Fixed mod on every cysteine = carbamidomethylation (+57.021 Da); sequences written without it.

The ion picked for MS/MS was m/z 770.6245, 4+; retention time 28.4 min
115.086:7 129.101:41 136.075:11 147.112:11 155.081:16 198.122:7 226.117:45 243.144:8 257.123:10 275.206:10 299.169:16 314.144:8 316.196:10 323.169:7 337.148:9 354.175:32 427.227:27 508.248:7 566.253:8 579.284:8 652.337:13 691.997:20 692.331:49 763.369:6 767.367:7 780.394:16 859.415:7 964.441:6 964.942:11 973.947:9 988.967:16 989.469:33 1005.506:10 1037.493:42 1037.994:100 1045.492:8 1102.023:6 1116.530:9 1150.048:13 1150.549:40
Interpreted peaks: 129.10 (y1-H2O), 136.08 (imm Y), 147.11 (y1), 226.12 (internal PGA), 275.21 (y2), 299.17 (b3), 314.14 (internal GQQ), 323.17 (internal PPQ), 354.18 (internal QQP), 427.23 (b4), 508.25 (internal PQQPG), 566.25 (internal PPQQD), 579.28 (internal PQQPGA), 652.34 (b6), 692.00 (y16^3), 692.33 (y16^3+i), 763.37 (b7-NH3), 780.39 (b7), 859.42 (y6), 988.97 (y15^2), 989.47 (y15^2+i), 1005.51 (b10), 1037.49 (y16^2), 1037.99 (y16^2+i), 1045.49 (y7), 1102.02 (b20-NH3^2), 1116.53 (y8), 1150.05 (y19^2), 1150.55 (y19^2+i)
Candidate sequences:
* IGQQPQQPGAPPQQDYTKAWEEYYKK at M+1, 85%
Modified residues: none | Molecular formula: C140H204N36O43 | Calculated monoisotopic mass: 3077.4883 Da | Explained intensity: 86% | Order taken from the database: I1-Q3, P5-Q6, P8-A10, P12-K18, E21-Y24

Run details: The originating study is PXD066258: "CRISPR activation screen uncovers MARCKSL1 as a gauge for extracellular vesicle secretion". In terms of species, the sample is from Homo sapiens. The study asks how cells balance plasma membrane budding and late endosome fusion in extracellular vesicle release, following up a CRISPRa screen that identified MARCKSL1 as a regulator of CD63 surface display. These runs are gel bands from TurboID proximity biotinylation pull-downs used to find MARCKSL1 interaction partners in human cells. The digesting enzyme was trypsin. Frag. method: HCD.